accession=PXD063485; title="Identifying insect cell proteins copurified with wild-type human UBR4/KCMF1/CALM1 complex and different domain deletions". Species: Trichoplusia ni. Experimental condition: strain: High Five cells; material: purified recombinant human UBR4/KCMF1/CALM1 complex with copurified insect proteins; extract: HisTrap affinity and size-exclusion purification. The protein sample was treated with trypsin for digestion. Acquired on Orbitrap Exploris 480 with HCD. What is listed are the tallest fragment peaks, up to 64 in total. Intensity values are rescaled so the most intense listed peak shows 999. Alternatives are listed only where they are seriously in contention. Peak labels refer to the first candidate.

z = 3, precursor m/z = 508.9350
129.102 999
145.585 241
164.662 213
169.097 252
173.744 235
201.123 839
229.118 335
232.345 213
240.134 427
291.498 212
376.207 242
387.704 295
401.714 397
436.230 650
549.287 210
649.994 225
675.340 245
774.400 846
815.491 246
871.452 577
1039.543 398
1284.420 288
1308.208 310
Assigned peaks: 549.287 = y5+; 774.400 = y7+; 387.704 = y7++; 871.452 = y8+; 436.230 = y8++; 1039.543 = y10+; 229.118 = b2+; 376.207 = b7++; 129.102 = y1-H2O+; 201.123 = a2+; 169.097 = PA internal
Assignment: VEEKPAPPQESVSK 90%
Modified residues: none | Molecular formula: C66H109N17O24 | Theoretical neutral mass: 1523.7831 Da | Cleavages seen: 5 of 13 | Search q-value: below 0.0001 | From protein: AT-rich interactive domain-containing protein 2 isoform X1 (LOC113499900, A0A7E5W7T4) | Position in protein: 974-987 | Measured neutral mass: 1523.783 Da | Order taken from the database: V1-E2, E3-K4, P5-A6, P8-Q9, E10-K14